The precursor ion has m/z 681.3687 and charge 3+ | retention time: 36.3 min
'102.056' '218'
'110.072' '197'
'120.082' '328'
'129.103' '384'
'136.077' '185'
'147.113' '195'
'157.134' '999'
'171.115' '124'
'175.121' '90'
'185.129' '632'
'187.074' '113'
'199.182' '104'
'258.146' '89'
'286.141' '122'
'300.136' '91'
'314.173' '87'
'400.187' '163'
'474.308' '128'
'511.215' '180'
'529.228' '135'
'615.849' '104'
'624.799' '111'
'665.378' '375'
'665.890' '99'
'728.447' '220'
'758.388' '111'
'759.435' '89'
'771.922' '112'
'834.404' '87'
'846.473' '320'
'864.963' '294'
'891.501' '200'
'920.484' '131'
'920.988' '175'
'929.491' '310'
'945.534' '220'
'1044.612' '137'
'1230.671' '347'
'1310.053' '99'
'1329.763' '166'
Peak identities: 147.113 y(1) | 474.308 y(4) | 759.435 y(7) | 846.473 y(8) | 945.534 y(9) | 1044.612 y(10) | 1230.671 y(12) | 615.849 y(12) 2+ | 1329.763 y(13) | 665.378 y(13) 2+ | 771.922 y(15) 2+ | 864.963 y(17) 2+ | 929.491 y(18) 2+ | 185.129 b(2) | 314.173 b(3) | 129.103 y(1)-H2O | 258.146 y(2)-NH3 | 920.484 y(18)-H2O 2+ | 920.988 y(18)-NH3 2+ | 157.134 a(2) | 171.115 internal GI | 187.074 internal EG | 286.141 internal VGE | 400.187 internal GENV | 102.056 E immonium
Match: ALEGENVVGEVVSGIDKAQK (almost certain, 99%)
Chemical formula: C87H148N24O32; Monoisotopic mass: 2041.0691 Da; Precursor mass error: +7.4 ppm; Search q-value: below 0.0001; Protein match: Methyl-accepting chemotaxis protein (C3Y92_15640, A0A4P6HPG9); Protein positions: 382-401; Measured neutral mass: 2041.084 Da; Residues whose order the peaks leave open: A1-L2, G4-E5, N6-V7, G9-E10, G14-D16, K17-Q19

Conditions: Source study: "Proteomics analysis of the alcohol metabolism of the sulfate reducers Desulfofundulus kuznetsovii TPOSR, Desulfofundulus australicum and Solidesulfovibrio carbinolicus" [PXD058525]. Experimental condition: material: cells; genotype: wild type; treatment: electron donor: methanol; dose: 20 mM; medium: sulfate basal medium with cobalt and vitamin B12; time: mid-exponential phase. Digestion: trypsin. The measurements used Orbitrap Exploris 480 as the mass spectrometer and HCD for fragmentation.